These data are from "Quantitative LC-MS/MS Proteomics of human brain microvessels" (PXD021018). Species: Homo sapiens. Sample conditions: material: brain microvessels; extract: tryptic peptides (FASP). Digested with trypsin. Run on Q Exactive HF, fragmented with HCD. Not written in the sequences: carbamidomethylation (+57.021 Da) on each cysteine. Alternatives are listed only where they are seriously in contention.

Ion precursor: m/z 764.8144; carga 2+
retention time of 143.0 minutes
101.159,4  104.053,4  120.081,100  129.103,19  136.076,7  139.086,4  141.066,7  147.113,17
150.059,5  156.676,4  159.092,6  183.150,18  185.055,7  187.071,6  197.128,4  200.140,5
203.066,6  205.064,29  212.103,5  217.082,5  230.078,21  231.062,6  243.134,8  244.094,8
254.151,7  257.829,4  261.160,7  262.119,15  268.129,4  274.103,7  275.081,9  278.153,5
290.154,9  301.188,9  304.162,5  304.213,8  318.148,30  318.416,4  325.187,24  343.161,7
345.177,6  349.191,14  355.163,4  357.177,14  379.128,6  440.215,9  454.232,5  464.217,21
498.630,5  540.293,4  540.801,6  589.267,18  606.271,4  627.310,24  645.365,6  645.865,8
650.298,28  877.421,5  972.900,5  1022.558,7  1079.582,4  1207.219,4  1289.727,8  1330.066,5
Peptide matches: {"DDFNCNIWDAMK": "secure, 99%"}
Molecular formula: C65H93N17O22S2
Explained intensity: 34%
Cleavages seen: 7 of 11
Protein match: Guanine nucleotide-binding protein G(I)/G(S)/G(T) subunit beta-2 (GNB2, P62879)
Position in protein: 290-301
Protein's organism: Homo sapiens
Precursor neutral mass: 1527.614 Da
Termini: one end was not made by the enzyme
Identified fragments:
101.159,4(unknown)  104.053,4(imm(M))  120.081,100(imm(F))  129.103,19(y1-H2O)  136.076,7(unknown)  139.086,4(unknown)  141.066,7(unknown)  147.113,17(y1)
150.059,5(unknown)  156.676,4(unknown)  159.092,6(imm(W))  183.150,18(unknown)  185.055,7(unknown)  187.071,6(unknown)  197.128,4(unknown)  200.140,5(unknown)
203.066,6(a2)  205.064,29(unknown)  212.103,5(unknown)  217.082,5(unknown)  230.078,21(unknown)  231.062,6(b2)  243.134,8(unknown)  244.094,8(unknown)
254.151,7(unknown)  257.829,4(unknown)  261.160,7(unknown)  262.119,15(unknown)  268.129,4(unknown)  274.103,7(unknown)  275.081,9(unknown)  278.153,5(y2)
290.154,9(unknown)  301.188,9(unknown)  304.162,5(unknown)  304.213,8(unknown)  318.148,30(unknown)  318.416,4(unknown)  325.187,24(unknown)  343.161,7(unknown)
345.177,6(unknown)  349.191,14(y3)  355.163,4(unknown)  357.177,14(unknown)  379.128,6(unknown)  440.215,9(unknown)  454.232,5(unknown)  464.217,21(y4)
498.630,5(unknown)  540.293,4(unknown)  540.801,6(unknown)  589.267,18(unknown)  606.271,4(unknown)  627.310,24(unknown)  645.365,6(unknown)  645.865,8(unknown)
650.298,28(y5)  877.421,5(y7)  972.900,5(unknown)  1022.558,7(unknown)  1079.582,4(unknown)  1207.219,4(unknown)  1289.727,8(unknown)  1330.066,5(unknown)